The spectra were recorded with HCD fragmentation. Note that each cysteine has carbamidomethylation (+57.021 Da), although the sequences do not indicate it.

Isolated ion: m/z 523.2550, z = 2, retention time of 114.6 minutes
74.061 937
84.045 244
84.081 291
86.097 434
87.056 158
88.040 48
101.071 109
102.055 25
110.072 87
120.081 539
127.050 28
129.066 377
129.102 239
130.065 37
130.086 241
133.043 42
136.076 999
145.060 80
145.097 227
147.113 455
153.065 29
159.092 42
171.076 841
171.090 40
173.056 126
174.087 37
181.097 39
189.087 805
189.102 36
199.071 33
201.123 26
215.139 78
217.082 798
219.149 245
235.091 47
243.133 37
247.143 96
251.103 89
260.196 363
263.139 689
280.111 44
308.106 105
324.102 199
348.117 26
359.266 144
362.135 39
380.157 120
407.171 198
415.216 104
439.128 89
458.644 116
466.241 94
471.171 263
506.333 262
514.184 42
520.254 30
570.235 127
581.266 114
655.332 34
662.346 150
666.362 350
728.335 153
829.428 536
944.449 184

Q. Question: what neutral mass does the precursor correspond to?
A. A neutral mass of 1044.495 Da follows from (m/z − 1.00728) × 2.

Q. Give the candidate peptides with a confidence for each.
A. TDYCFVLK, 0.99

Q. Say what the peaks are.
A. a1 74.061, immonium K-NH3 84.081, immonium L/I 86.097, immonium D 88.040, immonium F 120.081, y1-H2O 129.102, y1-NH3 130.086, immonium C(cam) 133.043, immonium Y 136.076, y1 147.113, a2 189.087, b2-H2O 199.071, b2 217.082, int. FV-CO 219.149, int. FV 247.143, y2 260.196, int. CF-CO 280.111, int. CF 308.106, int. YC 324.102, y3 359.266, b3-H2O 362.135, int. CFV 407.171, y6(2+) 415.216, int. DYC 439.128, int. YCF 471.171, y4 506.333, int. CFVL 520.254, int. YCFV 570.235, y5 666.362, y6 829.428, y7 944.449

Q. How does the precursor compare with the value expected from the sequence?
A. Theoretical m/z = 523.2548, thus error = +0.4 ppm.

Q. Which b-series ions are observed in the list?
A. b2.